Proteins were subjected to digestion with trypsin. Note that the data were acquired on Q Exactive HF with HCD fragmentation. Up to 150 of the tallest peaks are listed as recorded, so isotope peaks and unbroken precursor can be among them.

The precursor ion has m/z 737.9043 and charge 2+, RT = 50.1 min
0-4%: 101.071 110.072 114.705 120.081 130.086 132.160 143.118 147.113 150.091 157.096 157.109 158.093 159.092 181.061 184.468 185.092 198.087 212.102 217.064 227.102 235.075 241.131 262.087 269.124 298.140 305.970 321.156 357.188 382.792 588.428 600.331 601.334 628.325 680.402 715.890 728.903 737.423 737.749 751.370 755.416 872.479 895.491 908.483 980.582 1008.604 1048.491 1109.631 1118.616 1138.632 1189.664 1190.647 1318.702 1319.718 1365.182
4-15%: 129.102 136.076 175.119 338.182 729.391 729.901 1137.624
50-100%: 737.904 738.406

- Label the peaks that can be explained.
  y1 +R at 175.12, y2 +Y at 338.18, y8 at 908.48, y10 +PI at 1118.62, y11 +A at 1189.66, y12 +E at 1318.70, b3 +REA at 357.19, b6 +PII at 680.40, b9 +GTG at 895.49, b11 +IE at 1137.62, y1-H2O at 157.11, y1-NH3 at 158.09, y2-NH3 at 321.16, b2-NH3 at 269.12, a11 at 1109.63, prec-H2O(2+) at 728.90, prec-NH3(2+) at 729.39, prec(2+) at 737.90, EAP internal at 298.14, immonium Y at 136.08, prec(2+) iso1 at 738.41, b11 iso1 at 1138.63

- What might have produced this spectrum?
  REAPIIGTGIEYR
P(correct): 0.99

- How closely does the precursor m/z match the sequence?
  Calc. m/z 737.9043, error 0.0 ppm.

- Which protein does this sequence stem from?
  DNA-directed RNA polymerase subunit beta (rpoB, Q18CF1), residues 674 to 686.

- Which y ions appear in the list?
  y1, y2, y8, y10, y11 and y12.

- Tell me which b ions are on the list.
  b3, b6, b9 and b11.